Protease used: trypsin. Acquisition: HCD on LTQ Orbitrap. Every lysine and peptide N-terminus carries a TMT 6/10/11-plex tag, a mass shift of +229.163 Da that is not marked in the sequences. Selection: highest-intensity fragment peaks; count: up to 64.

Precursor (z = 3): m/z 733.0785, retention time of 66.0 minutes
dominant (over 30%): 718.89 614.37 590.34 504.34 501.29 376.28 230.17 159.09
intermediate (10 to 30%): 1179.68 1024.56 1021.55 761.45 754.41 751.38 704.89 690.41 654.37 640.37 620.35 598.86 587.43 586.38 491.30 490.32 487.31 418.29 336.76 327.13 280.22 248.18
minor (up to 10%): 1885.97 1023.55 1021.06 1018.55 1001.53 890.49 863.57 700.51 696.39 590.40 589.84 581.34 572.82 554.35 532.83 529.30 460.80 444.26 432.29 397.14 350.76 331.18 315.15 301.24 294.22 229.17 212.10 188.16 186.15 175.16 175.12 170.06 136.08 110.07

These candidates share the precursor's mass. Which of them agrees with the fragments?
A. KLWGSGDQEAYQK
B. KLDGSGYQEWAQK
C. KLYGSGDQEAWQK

KLYGSGDQEAWQK, option C. The number of matched b and y ions is 6 for A, 13 for B and 19 for C.

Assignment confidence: very strong, 99%
Peak annotations: 136.08 (immonium Y) | 159.09 (immonium W) | 230.17 (tag ion) | 294.22 (b1++) | 315.15 (int. WQ) | 350.76 (b2++) | 376.28 (y1) | 432.29 (b3++) | 460.80 (b4++) | 487.31 (y2-NH3) | 504.34 (y2) | 532.83 (b6++) | 581.34 (b7-H2O++) | 587.43 (b1) | 590.34 (b7++) | 654.37 (b8++) | 690.41 (y3) | 700.51 (b2) | 718.89 (b9++) | 754.41 (b10++) | 761.45 (y4) | 863.57 (b3) | 890.49 (y5) | 1001.53 (y6-NH3) | 1018.55 (y6) | 1179.68 (b7)